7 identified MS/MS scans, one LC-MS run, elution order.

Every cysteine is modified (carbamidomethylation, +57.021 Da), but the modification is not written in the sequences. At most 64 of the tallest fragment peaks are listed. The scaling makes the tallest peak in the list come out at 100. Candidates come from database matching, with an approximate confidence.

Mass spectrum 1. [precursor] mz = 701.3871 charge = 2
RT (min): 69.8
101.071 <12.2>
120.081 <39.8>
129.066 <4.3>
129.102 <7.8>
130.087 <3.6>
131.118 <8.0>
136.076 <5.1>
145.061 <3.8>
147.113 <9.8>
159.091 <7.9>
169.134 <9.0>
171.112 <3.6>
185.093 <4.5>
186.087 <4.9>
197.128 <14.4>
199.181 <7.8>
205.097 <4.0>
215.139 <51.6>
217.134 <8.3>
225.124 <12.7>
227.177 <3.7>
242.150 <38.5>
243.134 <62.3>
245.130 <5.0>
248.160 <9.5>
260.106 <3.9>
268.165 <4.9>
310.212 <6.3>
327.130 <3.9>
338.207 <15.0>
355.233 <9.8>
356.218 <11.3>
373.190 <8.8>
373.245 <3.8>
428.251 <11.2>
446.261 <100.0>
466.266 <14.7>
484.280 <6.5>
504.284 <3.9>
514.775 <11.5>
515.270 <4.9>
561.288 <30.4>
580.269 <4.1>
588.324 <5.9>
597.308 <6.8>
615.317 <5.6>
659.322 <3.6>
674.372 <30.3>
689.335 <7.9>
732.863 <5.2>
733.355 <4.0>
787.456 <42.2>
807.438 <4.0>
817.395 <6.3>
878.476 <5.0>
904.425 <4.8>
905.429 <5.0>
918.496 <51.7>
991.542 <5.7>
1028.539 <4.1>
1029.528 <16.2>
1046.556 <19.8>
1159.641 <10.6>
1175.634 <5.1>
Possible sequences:
#1 ELLQMLIDPTTK | secure
PTMs: none
Share of listed intensity explained: 76%
Cleavages seen: 9 of 11
Source protein: Very long-chain specific acyl-CoA dehydrogenase, mitochondrial (PSYICH_LOCUS4411, A0A9P0CMP5)
Observed mass: 1400.760 Da
Peak annotations:
101.071 <12.2> = Imm-Q
120.081 <39.8> = ?
129.066 <4.3> = ?
129.102 <7.8> = y1-H2O
130.087 <3.6> = y1-NH3
131.118 <8.0> = ?
136.076 <5.1> = ?
145.061 <3.8> = ?
147.113 <9.8> = y1
159.091 <7.9> = ?
169.134 <9.0> = ?
171.112 <3.6> = ?
185.093 <4.5> = ?
186.087 <4.9> = ?
197.128 <14.4> = ?
199.181 <7.8> = internal LL-CO
205.097 <4.0> = ?
215.139 <51.6> = a2
217.134 <8.3> = ?
225.124 <12.7> = b2-H2O
227.177 <3.7> = internal LL
242.150 <38.5> = internal LQ
243.134 <62.3> = b2
245.130 <5.0> = internal ML
248.160 <9.5> = y2
260.106 <3.9> = internal QM
268.165 <4.9> = ?
310.212 <6.3> = ?
327.130 <3.9> = ?
338.207 <15.0> = b3-H2O
355.233 <9.8> = internal LLQ
356.218 <11.3> = b3
373.190 <8.8> = internal LQM
373.245 <3.8> = ?
428.251 <11.2> = y4-H2O
446.261 <100.0> = y4
466.266 <14.7> = b4-H2O
484.280 <6.5> = b4
504.284 <3.9> = ?
514.775 <11.5> = y9-H2O^2+
515.270 <4.9> = y9-NH3^2+
561.288 <30.4> = y5
580.269 <4.1> = ?
588.324 <5.9> = ?
597.308 <6.8> = b5-H2O
615.317 <5.6> = b5
659.322 <3.6> = ?
674.372 <30.3> = y6
689.335 <7.9> = ?
732.863 <5.2> = ?
733.355 <4.0> = ?
787.456 <42.2> = y7
807.438 <4.0> = ?
817.395 <6.3> = ?
878.476 <5.0> = ?
904.425 <4.8> = ?
905.429 <5.0> = ?
918.496 <51.7> = y8
991.542 <5.7> = ?
1028.539 <4.1> = y9-H2O
1029.528 <16.2> = y9-NH3
1046.556 <19.8> = y9
1159.641 <10.6> = y10
1175.634 <5.1> = ?

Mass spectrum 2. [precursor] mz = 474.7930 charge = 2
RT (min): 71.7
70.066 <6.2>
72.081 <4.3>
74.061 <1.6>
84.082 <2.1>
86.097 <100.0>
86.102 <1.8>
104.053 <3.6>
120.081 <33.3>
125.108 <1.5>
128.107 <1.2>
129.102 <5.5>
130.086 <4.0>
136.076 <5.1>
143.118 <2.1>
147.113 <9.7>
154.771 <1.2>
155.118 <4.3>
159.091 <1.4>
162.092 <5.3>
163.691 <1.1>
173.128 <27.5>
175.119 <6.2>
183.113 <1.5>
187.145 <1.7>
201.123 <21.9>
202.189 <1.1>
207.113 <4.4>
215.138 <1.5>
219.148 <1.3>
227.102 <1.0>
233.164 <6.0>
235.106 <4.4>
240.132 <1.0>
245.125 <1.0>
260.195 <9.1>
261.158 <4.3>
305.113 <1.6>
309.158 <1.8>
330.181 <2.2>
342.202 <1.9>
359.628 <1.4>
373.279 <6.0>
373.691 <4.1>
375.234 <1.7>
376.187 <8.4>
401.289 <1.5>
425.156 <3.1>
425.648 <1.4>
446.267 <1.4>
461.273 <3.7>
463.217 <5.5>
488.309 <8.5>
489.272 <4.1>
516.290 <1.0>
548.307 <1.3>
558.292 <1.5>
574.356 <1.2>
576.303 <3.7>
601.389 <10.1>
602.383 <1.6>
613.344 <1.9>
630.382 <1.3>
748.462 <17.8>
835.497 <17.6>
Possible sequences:
#1 LSFLDIIK | secure
PTMs: none
Share of listed intensity explained: 80%
Cleavages seen: 7 of 7
Source protein: HMG box domain-containing protein (PSYICH_LOCUS16, A0A9P0CET4)
Observed mass: 947.571 Da
Peak annotations:
70.066 <6.2> = ?
72.081 <4.3> = ?
74.061 <1.6> = ?
84.082 <2.1> = Imm-K-NH3
86.097 <100.0> = Imm-L/I
86.102 <1.8> = ?
104.053 <3.6> = ?
120.081 <33.3> = Imm-F
125.108 <1.5> = ?
128.107 <1.2> = ?
129.102 <5.5> = y1-H2O
130.086 <4.0> = y1-NH3
136.076 <5.1> = ?
143.118 <2.1> = ?
147.113 <9.7> = y1
154.771 <1.2> = ?
155.118 <4.3> = ?
159.091 <1.4> = ?
162.092 <5.3> = ?
163.691 <1.1> = ?
173.128 <27.5> = a2
175.119 <6.2> = ?
183.113 <1.5> = b2-H2O
187.145 <1.7> = ?
201.123 <21.9> = b2
202.189 <1.1> = ?
207.113 <4.4> = internal SF-CO
215.138 <1.5> = ?
219.148 <1.3> = ?
227.102 <1.0> = ?
233.164 <6.0> = internal FL-CO
235.106 <4.4> = internal SF
240.132 <1.0> = ?
245.125 <1.0> = ?
260.195 <9.1> = y2
261.158 <4.3> = internal FL
305.113 <1.6> = ?
309.158 <1.8> = ?
330.181 <2.2> = b3-H2O
342.202 <1.9> = internal LDI
359.628 <1.4> = ?
373.279 <6.0> = y3
373.691 <4.1> = ?
375.234 <1.7> = ?
376.187 <8.4> = internal FLD
401.289 <1.5> = ?
425.156 <3.1> = ?
425.648 <1.4> = ?
446.267 <1.4> = ?
461.273 <3.7> = b4
463.217 <5.5> = internal SFLD
488.309 <8.5> = y4
489.272 <4.1> = internal FLDI
516.290 <1.0> = ?
548.307 <1.3> = a5
558.292 <1.5> = b5-H2O
574.356 <1.2> = ?
576.303 <3.7> = b5
601.389 <10.1> = y5
602.383 <1.6> = ?
613.344 <1.9> = ?
630.382 <1.3> = ?
748.462 <17.8> = y6
835.497 <17.6> = y7

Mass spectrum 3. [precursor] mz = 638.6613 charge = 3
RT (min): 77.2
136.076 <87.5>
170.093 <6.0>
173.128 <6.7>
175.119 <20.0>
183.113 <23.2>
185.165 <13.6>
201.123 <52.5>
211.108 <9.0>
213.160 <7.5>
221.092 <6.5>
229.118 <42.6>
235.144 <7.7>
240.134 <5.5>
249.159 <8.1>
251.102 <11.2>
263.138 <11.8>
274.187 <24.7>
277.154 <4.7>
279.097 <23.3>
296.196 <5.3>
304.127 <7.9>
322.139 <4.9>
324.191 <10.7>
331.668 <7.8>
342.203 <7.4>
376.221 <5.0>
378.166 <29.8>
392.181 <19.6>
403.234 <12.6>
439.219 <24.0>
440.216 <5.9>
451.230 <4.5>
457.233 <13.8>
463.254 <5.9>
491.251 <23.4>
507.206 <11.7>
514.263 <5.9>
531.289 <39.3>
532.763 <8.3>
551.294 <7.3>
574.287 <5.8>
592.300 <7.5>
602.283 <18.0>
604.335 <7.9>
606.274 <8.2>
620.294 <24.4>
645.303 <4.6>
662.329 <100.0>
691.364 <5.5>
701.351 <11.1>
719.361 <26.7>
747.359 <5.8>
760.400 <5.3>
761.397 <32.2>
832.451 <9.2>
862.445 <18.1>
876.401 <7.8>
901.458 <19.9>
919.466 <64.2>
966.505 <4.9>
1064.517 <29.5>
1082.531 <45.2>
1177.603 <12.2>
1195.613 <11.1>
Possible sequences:
#1 EVIDYVIYGTVMQEVR | secure
PTMs: none
Share of listed intensity explained: 89%
Cleavages seen: 14 of 15
Source protein: acetyl-CoA C-acyltransferase (PSYICH_LOCUS14316, A0A9P0DD85)
Observed mass: 1912.962 Da
Peak annotations:
136.076 <87.5> = Imm-Y
170.093 <6.0> = ?
173.128 <6.7> = ?
175.119 <20.0> = y1
183.113 <23.2> = ?
185.165 <13.6> = internal VI-CO
201.123 <52.5> = a2
211.108 <9.0> = b2-H2O
213.160 <7.5> = internal VI
221.092 <6.5> = internal YG
229.118 <42.6> = b2
235.144 <7.7> = internal YV-CO
240.134 <5.5> = ?
249.159 <8.1> = internal IY-CO
251.102 <11.2> = internal DY-CO
263.138 <11.8> = internal YV
274.187 <24.7> = y2
277.154 <4.7> = internal IY
279.097 <23.3> = internal DY
296.196 <5.3> = ?
304.127 <7.9> = internal YGT-H2O
322.139 <4.9> = internal YGT
324.191 <10.7> = b3-H2O
331.668 <7.8> = y5^2+
342.203 <7.4> = b3
376.221 <5.0> = internal YVI
378.166 <29.8> = internal DYV
392.181 <19.6> = internal IDY
403.234 <12.6> = y3
439.219 <24.0> = b4-H2O
440.216 <5.9> = ?
451.230 <4.5> = y8-H2O^2+
457.233 <13.8> = b4
463.254 <5.9> = ?
491.251 <23.4> = internal VIDY
507.206 <11.7> = ?
514.263 <5.9> = y4-NH3
531.289 <39.3> = y4
532.763 <8.3> = y9-H2O^2+
551.294 <7.3> = ?
574.287 <5.8> = ?
592.300 <7.5> = a5
602.283 <18.0> = b5-H2O
604.335 <7.9> = ?
606.274 <8.2> = ?
620.294 <24.4> = b5
645.303 <4.6> = y5-NH3
662.329 <100.0> = y5
691.364 <5.5> = a6
701.351 <11.1> = b6-H2O
719.361 <26.7> = b6
747.359 <5.8> = ?
760.400 <5.3> = ?
761.397 <32.2> = y6
832.451 <9.2> = b7
862.445 <18.1> = y7
876.401 <7.8> = ?
901.458 <19.9> = y8-H2O
919.466 <64.2> = y8
966.505 <4.9> = ?
1064.517 <29.5> = y9-H2O
1082.531 <45.2> = y9
1177.603 <12.2> = y10-H2O
1195.613 <11.1> = y10

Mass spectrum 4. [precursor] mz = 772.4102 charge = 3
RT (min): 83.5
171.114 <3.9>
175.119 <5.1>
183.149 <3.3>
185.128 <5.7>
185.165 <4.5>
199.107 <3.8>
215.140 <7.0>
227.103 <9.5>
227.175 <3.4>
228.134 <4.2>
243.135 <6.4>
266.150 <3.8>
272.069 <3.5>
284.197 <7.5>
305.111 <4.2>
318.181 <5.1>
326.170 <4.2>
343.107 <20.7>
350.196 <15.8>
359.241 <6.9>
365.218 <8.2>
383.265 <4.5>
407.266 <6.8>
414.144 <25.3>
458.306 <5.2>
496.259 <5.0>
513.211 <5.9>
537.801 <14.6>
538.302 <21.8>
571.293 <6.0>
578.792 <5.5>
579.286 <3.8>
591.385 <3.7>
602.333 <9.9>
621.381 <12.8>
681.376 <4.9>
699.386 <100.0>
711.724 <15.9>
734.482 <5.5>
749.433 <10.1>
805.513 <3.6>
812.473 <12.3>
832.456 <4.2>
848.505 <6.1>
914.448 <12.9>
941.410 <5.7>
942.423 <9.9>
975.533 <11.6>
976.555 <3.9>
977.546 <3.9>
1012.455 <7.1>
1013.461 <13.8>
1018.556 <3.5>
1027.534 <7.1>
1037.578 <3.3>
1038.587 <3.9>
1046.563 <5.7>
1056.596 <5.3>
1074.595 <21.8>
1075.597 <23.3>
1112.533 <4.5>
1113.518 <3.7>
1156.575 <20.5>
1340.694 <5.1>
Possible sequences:
#1 LGLVTDDAELELAYLPPAVMGK | secure
PTMs: none
Share of listed intensity explained: 39%
Cleavages seen: 11 of 21
Source protein: DUF4776 domain-containing protein (PSYICH_LOCUS2925, A0A9P0CJW3)
Observed mass: 2314.209 Da
Peak annotations:
171.114 <3.9> = b2
175.119 <5.1> = ?
183.149 <3.3> = ?
185.128 <5.7> = ?
185.165 <4.5> = ?
199.107 <3.8> = ?
215.140 <7.0> = ?
227.103 <9.5> = ?
227.175 <3.4> = ?
228.134 <4.2> = ?
243.135 <6.4> = ?
266.150 <3.8> = internal PPA
272.069 <3.5> = ?
284.197 <7.5> = b3
305.111 <4.2> = ?
318.181 <5.1> = ?
326.170 <4.2> = ?
343.107 <20.7> = ?
350.196 <15.8> = y7^2+
359.241 <6.9> = ?
365.218 <8.2> = internal PPAV
383.265 <4.5> = b4
407.266 <6.8> = ?
414.144 <25.3> = ?
458.306 <5.2> = ?
496.259 <5.0> = internal PPAVM
513.211 <5.9> = ?
537.801 <14.6> = ?
538.302 <21.8> = ?
571.293 <6.0> = ?
578.792 <5.5> = ?
579.286 <3.8> = ?
591.385 <3.7> = ?
602.333 <9.9> = y6
621.381 <12.8> = ?
681.376 <4.9> = ?
699.386 <100.0> = y7
711.724 <15.9> = ?
734.482 <5.5> = ?
749.433 <10.1> = ?
805.513 <3.6> = ?
812.473 <12.3> = y8
832.456 <4.2> = ?
848.505 <6.1> = ?
914.448 <12.9> = b9
941.410 <5.7> = ?
942.423 <9.9> = ?
975.533 <11.6> = y9
976.555 <3.9> = ?
977.546 <3.9> = ?
1012.455 <7.1> = ?
1013.461 <13.8> = ?
1018.556 <3.5> = ?
1027.534 <7.1> = b10
1037.578 <3.3> = ?
1038.587 <3.9> = ?
1046.563 <5.7> = y10
1056.596 <5.3> = ?
1074.595 <21.8> = ?
1075.597 <23.3> = ?
1112.533 <4.5> = ?
1113.518 <3.7> = ?
1156.575 <20.5> = b11
1340.694 <5.1> = b13

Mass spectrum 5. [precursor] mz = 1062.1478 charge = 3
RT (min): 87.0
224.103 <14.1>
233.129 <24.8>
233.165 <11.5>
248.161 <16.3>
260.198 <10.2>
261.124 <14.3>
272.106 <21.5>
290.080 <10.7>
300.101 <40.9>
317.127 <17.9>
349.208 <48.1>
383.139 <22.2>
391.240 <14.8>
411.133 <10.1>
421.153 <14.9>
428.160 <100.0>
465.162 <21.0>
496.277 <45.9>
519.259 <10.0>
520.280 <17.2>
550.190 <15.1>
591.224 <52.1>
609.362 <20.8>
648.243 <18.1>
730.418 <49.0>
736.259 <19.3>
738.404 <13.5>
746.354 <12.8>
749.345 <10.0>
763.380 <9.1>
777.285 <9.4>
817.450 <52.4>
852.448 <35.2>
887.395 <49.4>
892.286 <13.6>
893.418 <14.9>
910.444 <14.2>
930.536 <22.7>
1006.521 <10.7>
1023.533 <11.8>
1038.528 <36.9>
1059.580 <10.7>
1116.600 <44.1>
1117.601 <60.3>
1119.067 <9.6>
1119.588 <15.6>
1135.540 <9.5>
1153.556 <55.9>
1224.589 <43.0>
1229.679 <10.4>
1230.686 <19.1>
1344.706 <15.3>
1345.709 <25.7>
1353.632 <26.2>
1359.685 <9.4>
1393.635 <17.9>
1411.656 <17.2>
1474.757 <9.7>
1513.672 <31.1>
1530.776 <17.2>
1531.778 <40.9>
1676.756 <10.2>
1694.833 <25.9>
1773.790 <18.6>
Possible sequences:
#1 LFGNSPFFLEDGSPYCEADWNELFTTK | secure
PTMs: only the fixed ones
Share of listed intensity explained: 40%
Cleavages seen: 16 of 26
Source protein: PDZ and LIM domain protein Zasp (PSYICH_LOCUS8488, A0A9P0CZ39)
Observed mass: 3183.422 Da
Peak annotations:
224.103 <14.1> = ?
233.129 <24.8> = ?
233.165 <11.5> = a2
248.161 <16.3> = y2
260.198 <10.2> = ?
261.124 <14.3> = ?
272.106 <21.5> = ?
290.080 <10.7> = ?
300.101 <40.9> = ?
317.127 <17.9> = ?
349.208 <48.1> = y3
383.139 <22.2> = ?
391.240 <14.8> = ?
411.133 <10.1> = ?
421.153 <14.9> = internal PYC
428.160 <100.0> = ?
465.162 <21.0> = ?
496.277 <45.9> = y4
519.259 <10.0> = b5
520.280 <17.2> = ?
550.190 <15.1> = ?
591.224 <52.1> = ?
609.362 <20.8> = y5
648.243 <18.1> = ?
730.418 <49.0> = ?
736.259 <19.3> = internal PYCEAD
738.404 <13.5> = y6
746.354 <12.8> = b7-NH3
749.345 <10.0> = ?
763.380 <9.1> = b7
777.285 <9.4> = ?
817.450 <52.4> = ?
852.448 <35.2> = y7
887.395 <49.4> = y14^2+
892.286 <13.6> = ?
893.418 <14.9> = b8-NH3
910.444 <14.2> = b8
930.536 <22.7> = ?
1006.521 <10.7> = ?
1023.533 <11.8> = b9
1038.528 <36.9> = y8
1059.580 <10.7> = ?
1116.600 <44.1> = ?
1117.601 <60.3> = ?
1119.067 <9.6> = ?
1119.588 <15.6> = ?
1135.540 <9.5> = b10-NH3
1153.556 <55.9> = y9
1224.589 <43.0> = y10
1229.679 <10.4> = ?
1230.686 <19.1> = ?
1344.706 <15.3> = ?
1345.709 <25.7> = ?
1353.632 <26.2> = y11
1359.685 <9.4> = ?
1393.635 <17.9> = b13-H2O
1411.656 <17.2> = b13
1474.757 <9.7> = ?
1513.672 <31.1> = y12
1530.776 <17.2> = ?
1531.778 <40.9> = ?
1676.756 <10.2> = ?
1694.833 <25.9> = ?
1773.790 <18.6> = y14

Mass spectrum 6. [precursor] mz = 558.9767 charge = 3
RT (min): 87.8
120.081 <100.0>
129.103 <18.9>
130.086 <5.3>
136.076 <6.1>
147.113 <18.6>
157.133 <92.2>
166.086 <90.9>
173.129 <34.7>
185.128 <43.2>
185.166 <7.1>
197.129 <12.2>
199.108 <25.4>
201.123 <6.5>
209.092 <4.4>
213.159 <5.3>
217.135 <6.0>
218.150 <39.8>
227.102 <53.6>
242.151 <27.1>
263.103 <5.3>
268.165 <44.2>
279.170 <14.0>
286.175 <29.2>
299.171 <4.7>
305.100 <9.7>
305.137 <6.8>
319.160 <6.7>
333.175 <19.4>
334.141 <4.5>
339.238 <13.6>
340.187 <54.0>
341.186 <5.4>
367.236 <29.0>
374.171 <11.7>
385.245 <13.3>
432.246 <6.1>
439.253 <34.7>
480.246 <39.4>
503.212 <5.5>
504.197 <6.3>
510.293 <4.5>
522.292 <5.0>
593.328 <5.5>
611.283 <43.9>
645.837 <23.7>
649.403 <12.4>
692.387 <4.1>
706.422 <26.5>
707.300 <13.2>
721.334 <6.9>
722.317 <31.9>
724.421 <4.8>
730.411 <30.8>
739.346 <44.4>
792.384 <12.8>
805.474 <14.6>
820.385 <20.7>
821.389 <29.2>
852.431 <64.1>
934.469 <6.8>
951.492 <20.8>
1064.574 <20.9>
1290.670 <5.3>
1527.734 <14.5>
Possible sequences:
#1 ALTVPELVLQMFDAK | secure
PTMs: none
Share of listed intensity explained: 73%
Cleavages seen: 12 of 14
Source protein: Tubulin beta chain (PSYICH_LOCUS1934, A0A9P0G891)
Observed mass: 1673.908 Da
Peak annotations:
120.081 <100.0> = Imm-F
129.103 <18.9> = y1-H2O
130.086 <5.3> = y1-NH3
136.076 <6.1> = ?
147.113 <18.6> = y1
157.133 <92.2> = a2
166.086 <90.9> = ?
173.129 <34.7> = ?
185.128 <43.2> = b2
185.166 <7.1> = internal LV-CO
197.129 <12.2> = internal VP
199.108 <25.4> = internal PE-CO
201.123 <6.5> = y2-NH3
209.092 <4.4> = internal PE-H2O
213.159 <5.3> = internal LV
217.135 <6.0> = ?
218.150 <39.8> = y2
227.102 <53.6> = internal PE
242.151 <27.1> = internal LQ
263.103 <5.3> = internal FD
268.165 <44.2> = b3-H2O
279.170 <14.0> = ?
286.175 <29.2> = b3
299.171 <4.7> = ?
305.100 <9.7> = ?
305.137 <6.8> = ?
319.160 <6.7> = ?
333.175 <19.4> = y3
334.141 <4.5> = ?
339.238 <13.6> = ?
340.187 <54.0> = internal PEL
341.186 <5.4> = ?
367.236 <29.0> = b4-H2O
374.171 <11.7> = ?
385.245 <13.3> = b4
432.246 <6.1> = ?
439.253 <34.7> = internal VPEL
480.246 <39.4> = y4
503.212 <5.5> = ?
504.197 <6.3> = ?
510.293 <4.5> = ?
522.292 <5.0> = ?
593.328 <5.5> = b6-H2O
611.283 <43.9> = y5
645.837 <23.7> = y11^2+
649.403 <12.4> = ?
692.387 <4.1> = ?
706.422 <26.5> = b7-H2O
707.300 <13.2> = ?
721.334 <6.9> = y6-H2O
722.317 <31.9> = y6-NH3
724.421 <4.8> = b7
730.411 <30.8> = ?
739.346 <44.4> = y6
792.384 <12.8> = ?
805.474 <14.6> = b8-H2O
820.385 <20.7> = ?
821.389 <29.2> = ?
852.431 <64.1> = y7
934.469 <6.8> = y8-NH3
951.492 <20.8> = y8
1064.574 <20.9> = y9
1290.670 <5.3> = y11
1527.734 <14.5> = ?

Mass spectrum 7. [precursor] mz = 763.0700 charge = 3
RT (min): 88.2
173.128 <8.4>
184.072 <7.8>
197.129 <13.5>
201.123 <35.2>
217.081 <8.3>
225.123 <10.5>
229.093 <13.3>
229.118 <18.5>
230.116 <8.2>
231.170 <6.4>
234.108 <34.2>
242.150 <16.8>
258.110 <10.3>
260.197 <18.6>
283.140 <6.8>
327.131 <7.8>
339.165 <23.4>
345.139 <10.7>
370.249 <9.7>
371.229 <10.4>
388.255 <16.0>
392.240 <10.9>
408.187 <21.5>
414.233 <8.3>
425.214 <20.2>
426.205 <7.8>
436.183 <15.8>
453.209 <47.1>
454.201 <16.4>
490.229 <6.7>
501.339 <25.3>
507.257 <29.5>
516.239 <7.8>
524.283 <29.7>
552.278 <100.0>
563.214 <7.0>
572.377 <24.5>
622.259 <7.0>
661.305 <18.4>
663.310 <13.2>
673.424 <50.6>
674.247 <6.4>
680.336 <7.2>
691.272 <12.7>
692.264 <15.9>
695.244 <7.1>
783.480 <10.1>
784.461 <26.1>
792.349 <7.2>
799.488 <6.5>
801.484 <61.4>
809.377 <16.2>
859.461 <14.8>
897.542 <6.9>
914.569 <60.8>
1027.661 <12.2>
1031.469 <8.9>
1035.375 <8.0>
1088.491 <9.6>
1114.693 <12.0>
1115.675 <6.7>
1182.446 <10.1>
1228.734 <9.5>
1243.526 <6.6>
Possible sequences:
#1 (-17.03)-QLNNVQESYNSLLQTALQIK | secure
PTMs: cyclisation to pyroglutamate on the N-terminus
Share of listed intensity explained: 71%
Cleavages seen: 15 of 19
Source protein: KASH domain-containing protein (PSYICH_LOCUS12718, A0A9P0D983)
Observed mass: 2286.188 Da
Peak annotations:
173.128 <8.4> = internal SL-CO
184.072 <7.8> = ?
197.129 <13.5> = a2
201.123 <35.2> = internal SL
217.081 <8.3> = internal ES
225.123 <10.5> = b2
229.093 <13.3> = internal NN
229.118 <18.5> = ?
230.116 <8.2> = ?
231.170 <6.4> = ?
234.108 <34.2> = ?
242.150 <16.8> = internal LQ
258.110 <10.3> = internal QE
260.197 <18.6> = y2
283.140 <6.8> = ?
327.131 <7.8> = internal QES-H2O
339.165 <23.4> = b3
345.139 <10.7> = internal QES
370.249 <9.7> = ?
371.229 <10.4> = y3-NH3
388.255 <16.0> = y3
392.240 <10.9> = y7-H2O^2+
408.187 <21.5> = ?
414.233 <8.3> = internal LQTA
425.214 <20.2> = a4
426.205 <7.8> = ?
436.183 <15.8> = b4-NH3
453.209 <47.1> = b4
454.201 <16.4> = ?
490.229 <6.7> = ?
501.339 <25.3> = y4
507.257 <29.5> = ?
516.239 <7.8> = ?
524.283 <29.7> = a5
552.278 <100.0> = b5
563.214 <7.0> = ?
572.377 <24.5> = y5
622.259 <7.0> = ?
661.305 <18.4> = ?
663.310 <13.2> = b6-NH3
673.424 <50.6> = y6
674.247 <6.4> = ?
680.336 <7.2> = b6
691.272 <12.7> = ?
692.264 <15.9> = ?
695.244 <7.1> = ?
783.480 <10.1> = y7-H2O
784.461 <26.1> = y7-NH3
792.349 <7.2> = b7-NH3
799.488 <6.5> = ?
801.484 <61.4> = y7
809.377 <16.2> = b7
859.461 <14.8> = y15-H2O^2+
897.542 <6.9> = y8-NH3
914.569 <60.8> = y8
1027.661 <12.2> = ?
1031.469 <8.9> = ?
1035.375 <8.0> = ?
1088.491 <9.6> = ?
1114.693 <12.0> = y10
1115.675 <6.7> = ?
1182.446 <10.1> = ?
1228.734 <9.5> = y11
1243.526 <6.6> = b11-NH3

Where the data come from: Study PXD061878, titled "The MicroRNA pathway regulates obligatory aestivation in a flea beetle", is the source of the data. The sample analysed here came from Psylliodes chrysocephalus. Sample details: material: whole body, adult females (pool of 4). Protease: trypsin. The measurements used Q Exactive as the mass spectrometer and HCD for fragmentation.